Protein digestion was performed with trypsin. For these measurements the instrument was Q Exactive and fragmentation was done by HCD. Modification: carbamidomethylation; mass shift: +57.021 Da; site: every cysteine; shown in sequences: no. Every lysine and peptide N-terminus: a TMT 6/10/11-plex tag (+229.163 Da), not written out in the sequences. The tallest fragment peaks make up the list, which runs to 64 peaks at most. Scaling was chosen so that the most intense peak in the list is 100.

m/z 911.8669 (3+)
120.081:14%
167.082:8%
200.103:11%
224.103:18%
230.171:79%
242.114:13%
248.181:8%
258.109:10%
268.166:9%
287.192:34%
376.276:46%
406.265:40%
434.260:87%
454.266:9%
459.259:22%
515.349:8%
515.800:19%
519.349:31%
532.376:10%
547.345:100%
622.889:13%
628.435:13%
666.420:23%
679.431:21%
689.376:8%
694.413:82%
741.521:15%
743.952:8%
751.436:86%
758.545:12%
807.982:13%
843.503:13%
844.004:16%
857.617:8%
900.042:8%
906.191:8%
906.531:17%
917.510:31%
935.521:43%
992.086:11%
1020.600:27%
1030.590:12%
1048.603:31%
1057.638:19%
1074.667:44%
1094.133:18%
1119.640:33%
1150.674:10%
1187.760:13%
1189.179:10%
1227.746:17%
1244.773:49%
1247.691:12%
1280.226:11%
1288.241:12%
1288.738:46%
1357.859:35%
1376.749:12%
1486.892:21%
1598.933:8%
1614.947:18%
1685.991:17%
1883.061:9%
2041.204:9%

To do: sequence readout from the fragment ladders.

Precursor record: m/z 911.8669 | charge 3+ | neutral mass 2732.579 Da.

y series, C-terminal residue first, counted from water plus a proton (19.018):
y1 376.276: +357.258 = K(+229.16)
y2 532.376: +156.100 = R
y4 758.545: +226.169 = a gap consistent with L/I + L/I
y5 857.617: +99.072 = V
y7 1074.667: +217.050 = maybe C(+57.02) + G; order not shown
y8 1187.760: +113.093 = L/I
y9 1244.773: +57.013 = G
y10 1357.859: +113.086 = L/I
y11 1486.892: +129.033 = E
y12 1614.947: +128.055 = Q
y13 1685.991: +71.044 = A
Last y -> MH+ (whole peptide): 1047.60 = unidentified residues

In the b series, reading runs from the N-terminus and begins at a proton (1.007):
b1 287.192: +286.185 = G with the terminal +229.16
b2 434.260: +147.068 = F
b3 547.345: +113.085 = L/I
b4 694.413: +147.068 = F
b5 751.436: +57.023 = G
b7 935.521: +184.085 = maybe P + S; order not shown
b8 1048.603: +113.082 = L/I
b9 1119.640: +71.037 = A
b10 1247.691: +128.051 = Q
b11 1376.749: +129.058 = E

These singly charged ions give only part of the sequence: GFLFG<184.085>LAQELGL<217.050>V<226.169>RK. L is written for L/I.

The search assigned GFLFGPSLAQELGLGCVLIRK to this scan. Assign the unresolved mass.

184.085 = PS (calculated 184.085)
217.050 = GC[Carbamidomethyl] (calculated 217.052)
226.169 = LI (calculated 226.168)
The whole peptide comes to 2732.582 Da, against 2732.579 measured.

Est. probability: 0.99
Fragment ions: immonium F = 120.081 | int AQ = 200.103 | int GPS-H2O = 224.103 | whole tag = 230.171 | int GPS = 242.114 | int QE = 258.109 | b(1) = 287.192 | y(1) = 376.276 | a(2) = 406.265 | b(2) = 434.260 | y(2)-NH3 = 515.349 | a(3) = 519.349 | y(2) = 532.376 | b(3) = 547.345 | y(9)²⁺ = 622.889 | y(3)-NH3 = 628.435 | a(4) = 666.420 | y(10)²⁺ = 679.431 | b(4) = 694.413 | y(4)-NH3 = 741.521 | y(11)²⁺ = 743.952 | b(5) = 751.436 | y(4) = 758.545 | y(12)²⁺ = 807.982 | y(13)²⁺ = 843.503 | y(13)²⁺ iso1 = 844.004 | y(5) = 857.617 | y(14)²⁺ = 900.042 | precursor-NH3³⁺ = 906.191 | precursor-NH3³⁺ iso1 = 906.531 | b(7)-H2O = 917.510 | b(7) = 935.521 | y(16)²⁺ = 992.086 | y(17)²⁺ = 1020.600 | b(8)-H2O = 1030.590 | b(8) = 1048.603 | y(7)-NH3 = 1057.638 | y(7) = 1074.667 | y(18)²⁺ = 1094.133 | b(9) = 1119.640 | y(19)²⁺ = 1150.674 | y(8) = 1187.760 | y(9)-NH3 = 1227.746 | y(9) = 1244.773 | b(10) = 1247.691 | y(10) = 1357.859 | b(11) = 1376.749 | y(11) = 1486.892 | y(12) = 1614.947 | y(13) = 1685.991